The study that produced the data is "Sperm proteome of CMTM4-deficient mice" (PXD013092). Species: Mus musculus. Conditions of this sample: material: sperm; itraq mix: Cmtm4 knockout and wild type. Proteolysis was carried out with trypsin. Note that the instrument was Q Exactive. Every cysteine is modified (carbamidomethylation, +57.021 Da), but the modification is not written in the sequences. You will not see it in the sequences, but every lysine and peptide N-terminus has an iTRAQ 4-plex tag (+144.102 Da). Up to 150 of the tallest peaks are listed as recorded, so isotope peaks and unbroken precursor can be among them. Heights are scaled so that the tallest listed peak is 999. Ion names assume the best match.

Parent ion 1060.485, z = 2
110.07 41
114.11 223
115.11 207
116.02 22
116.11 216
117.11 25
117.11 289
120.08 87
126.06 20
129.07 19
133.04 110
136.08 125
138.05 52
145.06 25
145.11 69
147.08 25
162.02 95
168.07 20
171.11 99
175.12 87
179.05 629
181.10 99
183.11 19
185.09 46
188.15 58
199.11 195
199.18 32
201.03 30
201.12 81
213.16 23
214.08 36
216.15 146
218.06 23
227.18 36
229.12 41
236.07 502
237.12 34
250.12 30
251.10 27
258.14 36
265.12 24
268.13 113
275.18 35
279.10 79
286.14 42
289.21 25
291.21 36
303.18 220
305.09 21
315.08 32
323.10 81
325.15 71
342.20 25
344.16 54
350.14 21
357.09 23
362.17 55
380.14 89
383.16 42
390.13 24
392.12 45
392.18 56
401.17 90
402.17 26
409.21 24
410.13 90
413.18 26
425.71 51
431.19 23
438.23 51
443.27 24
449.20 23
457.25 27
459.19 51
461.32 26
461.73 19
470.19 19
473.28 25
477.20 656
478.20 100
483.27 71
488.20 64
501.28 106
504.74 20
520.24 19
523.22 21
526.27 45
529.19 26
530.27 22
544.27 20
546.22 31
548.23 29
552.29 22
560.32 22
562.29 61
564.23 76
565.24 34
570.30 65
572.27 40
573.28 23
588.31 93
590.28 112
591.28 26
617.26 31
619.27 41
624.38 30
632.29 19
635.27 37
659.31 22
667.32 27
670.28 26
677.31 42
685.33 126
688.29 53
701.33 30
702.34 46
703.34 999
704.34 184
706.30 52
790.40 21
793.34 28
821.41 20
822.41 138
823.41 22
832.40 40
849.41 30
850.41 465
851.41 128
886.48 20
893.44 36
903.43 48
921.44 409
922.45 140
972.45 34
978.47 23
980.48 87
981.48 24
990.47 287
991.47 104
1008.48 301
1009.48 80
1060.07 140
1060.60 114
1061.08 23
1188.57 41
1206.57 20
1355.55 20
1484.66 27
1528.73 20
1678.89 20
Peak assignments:
| m/z | ion |
|---|---|
| 179.05 | y1 +C |
| 236.07 | y2 +G |
| 323.10 | y3 +S |
| 410.13 | y4 +S |
| 523.22 | y5 +I |
| 216.15 | b1 +A |
| 303.18 | b2 +S |
| 501.28 | b4 +PT |
| 588.31 | b5 +S |
| 703.34 | b6 +D |
| 850.41 | b7 +F |
| 921.44 | b8 +A |
| 1008.48 | b9 +S |
| 1206.57 | b11 +PT |
| 1484.66 | b13 +YD |
| 218.06 | y2-H2O |
| 305.09 | y3-H2O |
| 392.12 | y4-H2O |
| 483.27 | b4-H2O |
| 570.30 | b5-H2O |
| 685.33 | b6-H2O |
| 832.40 | b7-H2O |
| 903.43 | b8-H2O |
| 990.47 | b9-H2O |
| 1188.57 | b11-H2O |
| 188.15 | a1 |
| 275.18 | a2 |
| 473.28 | a4 |
| 560.32 | a5 |
| 822.41 | a7 |
| 893.44 | a8 |
| 980.48 | a9 |
| 145.06 | internal SG |
| 171.11 | internal PT-CO |
| 181.10 | internal PT-H2O |
| 183.11 | internal IS-H2O |
| 185.09 | internal SP |
| 199.11 | internal PT |
| 199.18 | internal LI-CO |
| 201.12 | internal IS |
| 227.18 | internal LI |
| 229.12 | internal DL |
| 237.12 | internal TY-CO |
| 251.10 | internal YD-CO |
| 265.12 | internal TY |
| 268.13 | internal SPT-H2O |
| 279.10 | internal YD |
| 286.14 | internal SPT |
| 342.20 | internal DLI |
| 344.16 | internal PTY-H2O |
| 350.14 | internal SDF |
| 362.17 | internal PTY |
| 380.14 | internal TYD |
| 392.18 | internal YDL |
| 401.17 | internal PTSD |
| 449.20 | internal SPTY |
| 477.20 | internal PTYD |
| 548.23 | internal PTSDF |
| 590.28 | internal PTYDL |
| 619.27 | internal PTSDFA |
| 120.08 | imm. F |
| 133.04 | imm. C(cam) |
| 136.08 | imm. Y |
| 145.11 | cleaved tag |
| 114.11 | reporter ion |
| 115.11 | reporter ion |
| 116.11 | reporter ion |
| 117.11 | reporter ion |
| 117.11 | reporter ion |
| 402.17 | internal PTSD 13C |
| 478.20 | internal PTYD 13C |
| 591.28 | internal PTYDL 13C |
| 704.34 | b6 13C |
| 823.41 | a7 13C |
| 851.41 | b7 13C |
| 922.45 | b8 13C |
| 981.48 | a9 13C |
| 991.47 | b9-H2O 13C |
| 1009.48 | b9 13C |
Interpretation: ASPTSDFASPTYDLISSGC (99%)
Chemical formula: C88[13C]3H138N21[15N]O34S
Monoisotopic mass: 2118.9538 Da
Share of listed intensity explained: 79%
Cleavages seen: 15 of 18
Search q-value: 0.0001
Organism: Mus musculus
Cleavage: one end was not made by the enzyme